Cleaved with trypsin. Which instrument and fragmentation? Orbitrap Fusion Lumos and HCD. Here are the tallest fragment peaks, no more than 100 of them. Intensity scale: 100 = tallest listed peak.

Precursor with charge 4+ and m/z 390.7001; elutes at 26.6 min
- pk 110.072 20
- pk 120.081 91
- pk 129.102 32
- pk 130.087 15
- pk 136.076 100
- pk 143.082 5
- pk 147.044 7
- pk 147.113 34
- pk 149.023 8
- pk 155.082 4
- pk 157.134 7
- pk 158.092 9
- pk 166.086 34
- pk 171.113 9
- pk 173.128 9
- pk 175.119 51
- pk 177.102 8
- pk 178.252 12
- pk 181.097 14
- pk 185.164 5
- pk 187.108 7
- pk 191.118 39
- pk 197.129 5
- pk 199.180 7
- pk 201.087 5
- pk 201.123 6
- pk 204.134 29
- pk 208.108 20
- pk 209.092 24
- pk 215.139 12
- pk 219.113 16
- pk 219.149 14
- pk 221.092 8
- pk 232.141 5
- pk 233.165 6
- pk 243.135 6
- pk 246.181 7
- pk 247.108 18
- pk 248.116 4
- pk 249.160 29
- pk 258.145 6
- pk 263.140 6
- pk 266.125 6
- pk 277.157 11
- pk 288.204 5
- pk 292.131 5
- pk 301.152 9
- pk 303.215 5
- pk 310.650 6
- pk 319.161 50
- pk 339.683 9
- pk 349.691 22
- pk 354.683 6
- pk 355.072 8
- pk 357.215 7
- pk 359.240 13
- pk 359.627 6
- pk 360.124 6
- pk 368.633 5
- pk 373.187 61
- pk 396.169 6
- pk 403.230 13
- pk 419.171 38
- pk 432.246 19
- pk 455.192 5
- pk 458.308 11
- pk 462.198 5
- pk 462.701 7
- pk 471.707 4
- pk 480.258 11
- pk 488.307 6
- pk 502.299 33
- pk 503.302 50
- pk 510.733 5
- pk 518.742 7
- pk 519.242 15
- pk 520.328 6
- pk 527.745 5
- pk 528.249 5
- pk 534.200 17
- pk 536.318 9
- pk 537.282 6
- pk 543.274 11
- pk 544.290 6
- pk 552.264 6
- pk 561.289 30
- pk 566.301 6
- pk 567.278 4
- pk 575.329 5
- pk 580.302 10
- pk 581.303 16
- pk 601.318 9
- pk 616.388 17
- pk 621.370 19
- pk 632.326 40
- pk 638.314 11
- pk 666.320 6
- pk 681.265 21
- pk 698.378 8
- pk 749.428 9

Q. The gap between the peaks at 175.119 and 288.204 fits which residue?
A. The residue mass of leucine or isoleucine (L/I) is 113.084, which matches the gap of 113.085.

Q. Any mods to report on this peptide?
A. No.

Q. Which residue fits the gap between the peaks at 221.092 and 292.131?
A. The step is 71.039; alanine (A) has residue mass 71.037 and matches it.

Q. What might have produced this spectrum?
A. YGAHGTSHQYVALR (prob. 0.99)

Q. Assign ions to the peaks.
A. 110.07 (imm. H), 136.08 (imm. Y), 158.09 (y1-NH3), 175.12 (y1), 221.09 (b2), 288.20 (y2), 292.13 (b3), 359.24 (y3), 458.31 (y4), 566.30 (y10++), 621.37 (y5), 749.43 (y6)

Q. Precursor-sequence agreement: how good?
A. The error is +4.6 ppm relative to the theoretical m/z of 390.6983.

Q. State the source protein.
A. Acetate kinase (ackA, Q2RJY3), residues 176 to 189; number of other genes with the same peptide: 1.

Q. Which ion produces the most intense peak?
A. At m/z 136.076: imm. Y, corresponding to the immonium ion of tyrosine.